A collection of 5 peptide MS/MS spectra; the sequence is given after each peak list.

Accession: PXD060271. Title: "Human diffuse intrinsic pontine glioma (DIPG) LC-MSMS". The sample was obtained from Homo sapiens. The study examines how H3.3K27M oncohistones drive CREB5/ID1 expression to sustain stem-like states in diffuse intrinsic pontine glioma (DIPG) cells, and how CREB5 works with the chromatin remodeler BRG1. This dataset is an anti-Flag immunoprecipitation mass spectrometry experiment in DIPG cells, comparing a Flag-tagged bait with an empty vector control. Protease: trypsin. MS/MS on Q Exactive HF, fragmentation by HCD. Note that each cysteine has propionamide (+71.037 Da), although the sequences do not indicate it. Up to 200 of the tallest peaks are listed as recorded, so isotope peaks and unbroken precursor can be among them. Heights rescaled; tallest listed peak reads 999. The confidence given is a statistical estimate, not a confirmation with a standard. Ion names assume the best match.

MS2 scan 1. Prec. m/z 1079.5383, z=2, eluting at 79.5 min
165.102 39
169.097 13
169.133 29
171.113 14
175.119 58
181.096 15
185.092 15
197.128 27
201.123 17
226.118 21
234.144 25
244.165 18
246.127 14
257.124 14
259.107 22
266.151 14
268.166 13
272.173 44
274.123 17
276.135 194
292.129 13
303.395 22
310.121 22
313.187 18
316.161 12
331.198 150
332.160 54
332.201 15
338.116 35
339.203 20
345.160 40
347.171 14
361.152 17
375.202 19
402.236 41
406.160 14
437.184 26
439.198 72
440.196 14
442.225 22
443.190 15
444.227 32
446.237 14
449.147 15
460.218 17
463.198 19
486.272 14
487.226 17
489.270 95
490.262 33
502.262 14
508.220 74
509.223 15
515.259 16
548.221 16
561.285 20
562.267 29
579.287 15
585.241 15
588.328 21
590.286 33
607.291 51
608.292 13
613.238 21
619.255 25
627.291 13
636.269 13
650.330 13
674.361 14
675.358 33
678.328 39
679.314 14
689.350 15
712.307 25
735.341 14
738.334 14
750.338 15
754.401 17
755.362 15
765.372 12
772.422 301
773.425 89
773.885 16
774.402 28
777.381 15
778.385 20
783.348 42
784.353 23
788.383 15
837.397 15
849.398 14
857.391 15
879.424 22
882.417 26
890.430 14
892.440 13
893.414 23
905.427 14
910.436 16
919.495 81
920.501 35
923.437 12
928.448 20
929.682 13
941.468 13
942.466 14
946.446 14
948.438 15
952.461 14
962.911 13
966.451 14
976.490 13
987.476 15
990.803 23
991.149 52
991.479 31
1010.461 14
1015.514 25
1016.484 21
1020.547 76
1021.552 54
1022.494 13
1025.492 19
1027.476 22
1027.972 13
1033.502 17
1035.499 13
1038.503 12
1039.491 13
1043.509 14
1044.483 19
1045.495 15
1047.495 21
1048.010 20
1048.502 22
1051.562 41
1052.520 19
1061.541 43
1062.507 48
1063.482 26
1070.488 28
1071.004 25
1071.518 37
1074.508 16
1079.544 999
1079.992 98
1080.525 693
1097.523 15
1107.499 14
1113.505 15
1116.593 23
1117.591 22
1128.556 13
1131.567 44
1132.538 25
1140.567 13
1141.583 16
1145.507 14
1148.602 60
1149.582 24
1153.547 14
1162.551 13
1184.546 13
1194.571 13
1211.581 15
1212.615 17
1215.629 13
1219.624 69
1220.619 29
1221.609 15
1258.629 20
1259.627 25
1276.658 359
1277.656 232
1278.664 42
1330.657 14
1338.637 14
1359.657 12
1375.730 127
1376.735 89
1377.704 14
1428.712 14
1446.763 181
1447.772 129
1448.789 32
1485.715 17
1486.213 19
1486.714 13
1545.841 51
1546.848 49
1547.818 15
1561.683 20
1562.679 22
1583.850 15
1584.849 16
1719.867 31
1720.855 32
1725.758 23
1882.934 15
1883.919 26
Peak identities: y2 at 234.144; y3 at 331.198; y4 at 402.236; y5 at 489.270; y6 at 588.328; y7 at 675.358; y8 at 772.422; y9 at 919.495; y10 at 1020.547; y11 at 1148.602; y12 at 1219.624; y13 at 1276.658; y14 at 1375.730; y15 at 1446.763; y16 at 1545.841; y17 at 1719.867; y18 at 1882.934; b2 at 276.135; b3 at 439.198; b4 at 613.238; b5 at 712.307; b6 at 783.348; b7 at 882.417; b9 at 1010.461; y3-H2O at 313.187; y8-H2O at 754.401; y10-NH3++ at 502.262; y11-NH3 at 1131.567; y13-H2O at 1258.629; y13-NH3 at 1259.627; b2-NH3 at 259.107; precursor-NH3++ at 1071.004; precursor++ at 1079.544; internal-AP at 169.097; internal-VA at 171.113; internal-PS at 185.092; internal-CV-CO at 246.127; internal-GAQ at 257.124; internal-CV at 274.123; internal-QY at 292.129; internal-YC-CO at 310.121; internal-FPS at 332.160; internal-YC at 338.116; internal-CVA at 345.160; internal-YCV at 437.184; internal-CVAV at 444.227; internal-YCVA at 508.220; y3 M+1 at 332.201; b3 M+1 at 440.196; internal-YCVA M+1 at 509.223; y8 M+1 at 773.425; b6 M+1 at 784.353; y9 M+1 at 920.501; y10 M+1 at 1021.552; y12 M+1 at 1220.619; y13 M+1 at 1277.656; y13 M+2 at 1278.664; y14 M+1 at 1376.735; y15 M+1 at 1447.772; y16 M+1 at 1546.848
Suggested sequence: FQYCVAVGAQTFPSVSAPSK, 99%
Formula: C98H148N24O29S | Calculated mass: 2157.0565 Da | Mass error: +2.6 ppm | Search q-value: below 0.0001 | Order not fixed by the main ion series: F1-Q2, S19-K20

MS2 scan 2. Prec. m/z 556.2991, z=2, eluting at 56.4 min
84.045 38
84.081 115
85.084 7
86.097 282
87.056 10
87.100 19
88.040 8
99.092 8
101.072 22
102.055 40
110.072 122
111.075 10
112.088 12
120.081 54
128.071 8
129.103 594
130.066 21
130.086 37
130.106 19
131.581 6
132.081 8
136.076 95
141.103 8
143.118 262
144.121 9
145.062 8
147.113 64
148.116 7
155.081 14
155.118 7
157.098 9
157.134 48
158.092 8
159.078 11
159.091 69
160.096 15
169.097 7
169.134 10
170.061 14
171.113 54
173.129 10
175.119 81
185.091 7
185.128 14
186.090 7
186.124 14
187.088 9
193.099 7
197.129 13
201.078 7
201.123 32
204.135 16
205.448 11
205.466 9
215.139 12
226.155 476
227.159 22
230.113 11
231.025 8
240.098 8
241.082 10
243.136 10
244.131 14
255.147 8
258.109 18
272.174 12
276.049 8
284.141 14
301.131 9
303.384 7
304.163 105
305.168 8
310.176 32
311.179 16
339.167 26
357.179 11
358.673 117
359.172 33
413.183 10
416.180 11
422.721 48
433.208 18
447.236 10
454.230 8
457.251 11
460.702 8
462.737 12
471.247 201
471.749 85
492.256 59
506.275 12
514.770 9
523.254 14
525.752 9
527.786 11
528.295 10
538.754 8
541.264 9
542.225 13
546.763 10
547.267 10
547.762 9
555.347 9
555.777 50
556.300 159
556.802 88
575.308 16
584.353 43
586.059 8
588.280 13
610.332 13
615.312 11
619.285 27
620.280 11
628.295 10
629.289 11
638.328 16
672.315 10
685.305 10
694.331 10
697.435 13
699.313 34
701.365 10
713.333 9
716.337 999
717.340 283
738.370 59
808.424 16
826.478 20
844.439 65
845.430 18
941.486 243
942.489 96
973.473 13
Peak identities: y1 at 175.119; y2 at 304.163; y3 at 433.208; y4 at 619.285; y5 at 716.337; y5++ at 358.673; y6 at 844.439; y6++ at 422.721; y7 at 941.486; y7++ at 471.247; y8++ at 527.786; b2 at 171.113; y1-NH3 at 158.092; y3-NH3 at 416.180; y5-NH3 at 699.313; y7-NH3++ at 462.737; a2 at 143.118; precursor++ at 556.300; internal-PK at 226.155; internal-PW at 284.141; internal-PWE at 413.183; internal-PWEE at 542.225; internal-PKPWE at 638.328; immonium E-H2O at 84.045; immonium K-NH3 at 84.081; immonium L/I at 86.097; immonium E at 102.055; immonium R-NH3 at 112.088; immonium W at 159.091; immonium K-NH3 M+1 at 85.084; immonium L/I M+1 at 87.100; a2 M+1 at 144.121; immonium W M+1 at 160.096; internal-PK M+1 at 227.159; y2 M+1 at 305.168; y5++ M+1 at 359.172; y7++ M+1 at 471.749; precursor++ M+1 at 556.802; y5 M+1 at 717.340; y7 M+1 at 942.489
Suggested sequence: GLPKPWEER, 99%
Formula: C51H78N14O14 | Calculated mass: 1110.5822 Da | Mass error: +1.3 ppm | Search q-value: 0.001 | Order not fixed by the main ion series: none

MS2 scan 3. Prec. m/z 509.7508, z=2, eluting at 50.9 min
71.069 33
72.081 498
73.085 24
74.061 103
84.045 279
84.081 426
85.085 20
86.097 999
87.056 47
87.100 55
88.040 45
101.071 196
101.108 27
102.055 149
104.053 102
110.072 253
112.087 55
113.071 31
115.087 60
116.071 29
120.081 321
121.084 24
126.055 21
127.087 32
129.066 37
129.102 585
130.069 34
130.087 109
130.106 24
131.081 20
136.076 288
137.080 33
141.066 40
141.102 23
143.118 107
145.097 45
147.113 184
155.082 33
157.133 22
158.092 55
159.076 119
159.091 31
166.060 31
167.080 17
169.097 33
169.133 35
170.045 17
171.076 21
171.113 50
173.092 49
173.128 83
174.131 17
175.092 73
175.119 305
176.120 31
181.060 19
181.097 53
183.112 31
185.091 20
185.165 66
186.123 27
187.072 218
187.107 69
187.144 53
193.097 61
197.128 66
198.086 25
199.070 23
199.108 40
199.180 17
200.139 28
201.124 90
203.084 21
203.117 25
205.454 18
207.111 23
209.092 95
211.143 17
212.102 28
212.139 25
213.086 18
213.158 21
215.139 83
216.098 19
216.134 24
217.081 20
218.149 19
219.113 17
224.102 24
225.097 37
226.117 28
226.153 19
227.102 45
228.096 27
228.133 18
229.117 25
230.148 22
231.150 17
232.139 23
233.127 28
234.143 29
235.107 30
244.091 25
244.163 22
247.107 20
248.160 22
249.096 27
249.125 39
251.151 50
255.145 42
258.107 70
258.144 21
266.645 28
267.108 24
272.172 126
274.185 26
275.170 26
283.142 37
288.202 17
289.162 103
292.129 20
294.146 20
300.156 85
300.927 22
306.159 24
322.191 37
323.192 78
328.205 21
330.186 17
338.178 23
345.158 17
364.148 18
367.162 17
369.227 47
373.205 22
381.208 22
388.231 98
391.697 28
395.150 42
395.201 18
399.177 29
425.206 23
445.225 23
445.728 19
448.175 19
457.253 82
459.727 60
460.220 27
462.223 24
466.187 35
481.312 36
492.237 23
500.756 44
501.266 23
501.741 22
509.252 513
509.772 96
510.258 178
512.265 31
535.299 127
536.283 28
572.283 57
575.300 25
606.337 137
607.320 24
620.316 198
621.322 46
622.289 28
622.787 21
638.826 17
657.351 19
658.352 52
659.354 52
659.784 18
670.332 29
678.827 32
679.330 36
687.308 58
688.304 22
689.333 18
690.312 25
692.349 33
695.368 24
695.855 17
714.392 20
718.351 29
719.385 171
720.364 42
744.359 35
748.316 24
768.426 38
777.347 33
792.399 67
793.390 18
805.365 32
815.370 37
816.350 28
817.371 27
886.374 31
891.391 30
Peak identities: y1 at 175.119; y2 at 232.139; y3 at 289.162; y4 at 388.231; y5 at 535.299; y6 at 606.337; y8 at 792.399; b2 at 227.102; y1-NH3 at 158.092; y7-NH3 at 718.351; b2-H2O at 209.092; a1 at 102.055; a2 at 199.108; internal-GEA at 258.107; immonium V at 72.081; immonium E-H2O at 84.045; immonium R-NH3 at 112.087; immonium F at 120.081; immonium V M+1 at 73.085; immonium F M+1 at 121.084; y1 M+1 at 176.120
Suggested sequence: EPGEAFVGGR, 99%
Formula: C44H67N13O15 | Calculated mass: 1017.4880 Da | Mass error: -0.9 ppm | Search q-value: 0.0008 | Order not fixed by the main ion series: E1-P2, G3-E4

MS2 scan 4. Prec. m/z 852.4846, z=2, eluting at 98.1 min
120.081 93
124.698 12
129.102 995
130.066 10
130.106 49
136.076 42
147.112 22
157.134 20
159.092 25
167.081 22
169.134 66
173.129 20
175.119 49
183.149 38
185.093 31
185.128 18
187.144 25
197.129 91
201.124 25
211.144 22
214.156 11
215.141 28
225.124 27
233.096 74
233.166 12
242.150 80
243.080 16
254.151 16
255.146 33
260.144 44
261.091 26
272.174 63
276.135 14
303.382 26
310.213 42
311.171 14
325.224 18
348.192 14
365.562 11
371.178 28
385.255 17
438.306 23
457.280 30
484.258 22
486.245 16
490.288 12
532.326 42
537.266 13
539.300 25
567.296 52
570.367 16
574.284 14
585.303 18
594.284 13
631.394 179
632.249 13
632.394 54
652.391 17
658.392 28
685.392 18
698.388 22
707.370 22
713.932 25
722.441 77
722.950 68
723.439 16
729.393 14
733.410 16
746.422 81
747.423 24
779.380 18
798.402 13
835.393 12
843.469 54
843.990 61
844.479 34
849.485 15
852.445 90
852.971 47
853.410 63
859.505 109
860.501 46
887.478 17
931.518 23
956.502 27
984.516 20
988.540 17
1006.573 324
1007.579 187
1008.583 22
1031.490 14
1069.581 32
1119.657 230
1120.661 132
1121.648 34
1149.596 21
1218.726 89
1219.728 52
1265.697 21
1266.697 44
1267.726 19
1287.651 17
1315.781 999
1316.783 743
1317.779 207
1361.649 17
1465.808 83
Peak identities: y1 at 175.119; y2 at 272.174; y3 at 385.255; y4 at 532.326; y5 at 631.394; y6 at 746.422; y7 at 859.505; y8 at 1006.573; y9 at 1119.657; y10 at 1218.726; y11 at 1315.781; y11++ at 658.392; y12++ at 722.441; b2 at 261.091; b5 at 585.303; b6 at 698.388; y2-NH3 at 255.146; y6-NH3 at 729.393; y12-NH3++ at 713.932; b2-H2O at 243.080; b3-H2O at 371.178; b5-H2O at 567.296; a2 at 233.096; internal-PV-CO at 169.134; internal-LP-CO at 183.149; internal-PV at 197.129; internal-LP at 211.144; internal-MK at 260.144; internal-PVI at 310.213; internal-KPV at 325.224; internal-KPVI at 438.306; internal-PVIF at 457.280; internal-PVIFL at 570.367; internal-PVIFLD at 685.392; immonium F at 120.081; y5 M+1 at 632.394; y12++ M+1 at 722.950; y6 M+1 at 747.423; y8 M+1 at 1007.579; y8 M+2 at 1008.583; y9 M+1 at 1120.661; y10 M+1 at 1219.728; y11 M+1 at 1316.783; y11 M+2 at 1317.779
Suggested sequence: EMKPVIFLDVFLPR, 99%
Formula: C82H130N18O19S | Calculated mass: 1702.9480 Da | Mass error: +3.9 ppm | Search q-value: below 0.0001 | Order not fixed by the main ion series: E1-M2

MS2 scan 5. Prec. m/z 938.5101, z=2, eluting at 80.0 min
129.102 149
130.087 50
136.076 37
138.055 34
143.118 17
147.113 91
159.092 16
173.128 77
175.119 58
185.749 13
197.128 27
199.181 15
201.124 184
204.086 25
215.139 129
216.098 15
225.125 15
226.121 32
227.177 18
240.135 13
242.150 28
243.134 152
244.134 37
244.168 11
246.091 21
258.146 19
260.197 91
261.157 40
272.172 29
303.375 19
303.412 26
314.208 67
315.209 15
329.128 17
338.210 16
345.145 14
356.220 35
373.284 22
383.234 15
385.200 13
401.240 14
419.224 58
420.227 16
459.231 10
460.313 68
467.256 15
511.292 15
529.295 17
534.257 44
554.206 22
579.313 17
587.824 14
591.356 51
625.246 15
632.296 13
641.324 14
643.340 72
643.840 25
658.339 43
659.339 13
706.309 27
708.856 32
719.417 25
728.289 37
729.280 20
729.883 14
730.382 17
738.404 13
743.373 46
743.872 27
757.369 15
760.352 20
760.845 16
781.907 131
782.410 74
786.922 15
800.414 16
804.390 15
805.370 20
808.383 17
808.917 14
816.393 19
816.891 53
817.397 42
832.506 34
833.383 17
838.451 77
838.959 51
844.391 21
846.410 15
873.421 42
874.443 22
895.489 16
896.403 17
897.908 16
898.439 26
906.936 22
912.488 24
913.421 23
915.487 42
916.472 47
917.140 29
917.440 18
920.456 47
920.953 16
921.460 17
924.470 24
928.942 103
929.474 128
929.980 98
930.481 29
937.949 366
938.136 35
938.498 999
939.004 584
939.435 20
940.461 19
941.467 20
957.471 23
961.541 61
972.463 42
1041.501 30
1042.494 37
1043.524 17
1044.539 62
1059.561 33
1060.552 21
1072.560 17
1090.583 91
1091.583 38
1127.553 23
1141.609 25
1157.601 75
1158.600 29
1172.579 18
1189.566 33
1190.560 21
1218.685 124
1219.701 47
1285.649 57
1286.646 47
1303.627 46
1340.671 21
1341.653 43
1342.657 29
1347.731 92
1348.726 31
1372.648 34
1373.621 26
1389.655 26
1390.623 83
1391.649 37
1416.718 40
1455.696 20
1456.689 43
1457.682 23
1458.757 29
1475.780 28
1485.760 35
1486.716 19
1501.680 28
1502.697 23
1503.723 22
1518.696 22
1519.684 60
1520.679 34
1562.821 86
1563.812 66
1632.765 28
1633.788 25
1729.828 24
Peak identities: y1 at 147.113; y2 at 260.197; y3 at 373.284; y4 at 460.313; y5 at 591.356; y6 at 719.417; y7 at 832.506; y8 at 961.541; y9 at 1090.583; y10 at 1218.685; y11 at 1347.731; y12 at 1475.780; y12++ at 738.404; y13 at 1562.821; y13++ at 781.907; y14++ at 838.451; b2 at 201.124; b3 at 314.208; b4 at 401.240; b5 at 529.295; b6 at 658.339; b8 at 915.487; b9 at 1044.539; b10 at 1157.601; b10++ at 579.313; b11 at 1285.649; b11++ at 643.340; b12 at 1416.718; b12++ at 708.856; b13 at 1503.723; b14++ at 808.917; y1-H2O at 129.102; y1-NH3 at 130.087; y9-H2O at 1072.560; y12-NH3 at 1458.757; y12-NH3++ at 729.883; b4-H2O at 383.234; b5-H2O at 511.292; b6-NH3 at 641.324; b8-NH3 at 898.439; b13-NH3 at 1486.716; b13-H2O++ at 743.373; b14-NH3++ at 800.414; a2 at 173.128; internal-LL-CO at 199.181; internal-EL-CO at 215.139; internal-SQ at 216.098; internal-EL-H2O at 225.125; internal-LL at 227.177; internal-EK-H2O at 240.135; internal-LQ at 242.150; internal-EL at 243.134; internal-EK at 258.146; internal-EL M+1 at 244.134; b3 M+1 at 315.209; b11++ M+1 at 643.840; b6 M+1 at 659.339; y12-NH3++ M+1 at 730.382; b13-H2O++ M+1 at 743.872; y13++ M+1 at 782.410; y14++ M+1 at 838.959; y9 M+1 at 1091.583; b10 M+1 at 1158.600; b11 M+1 at 1286.646; y11 M+1 at 1348.726; y13 M+1 at 1563.812
Suggested sequence: SLLSQEKEELQMSLLK, 99%
Formula: C81H142N20O28S | Calculated mass: 1875.0023 Da | Mass error: +1.8 ppm | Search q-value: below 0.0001 | Order not fixed by the main ion series: S1-L2